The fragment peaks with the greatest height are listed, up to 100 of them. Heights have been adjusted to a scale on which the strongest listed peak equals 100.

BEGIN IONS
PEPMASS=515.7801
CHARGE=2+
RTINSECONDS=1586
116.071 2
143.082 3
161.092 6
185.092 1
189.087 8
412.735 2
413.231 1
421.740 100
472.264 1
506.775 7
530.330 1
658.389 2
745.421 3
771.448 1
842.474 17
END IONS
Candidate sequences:
1) STPSQELLR - confident
Modifications: none
Formula: C43H75N13O16
Precursor mass error: +0.2 ppm
Bond coverage: 5 of 8
Precursor neutral mass: 1029.546 Da
Assignments: a2 at 161.092, internal PS at 185.092, b2 at 189.087, y7-H2O(2+) at 412.735, y7-NH3(2+) at 413.231, y7(2+) at 421.740, y8(2+) at 472.264, parent-H2O(2+) at 506.775, y4 at 530.330, y5 at 658.389, y6 at 745.421, y7 at 842.474

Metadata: The sample: run type: standard. Method used for fragmentation: HCD. The sample consists of synthetic peptides.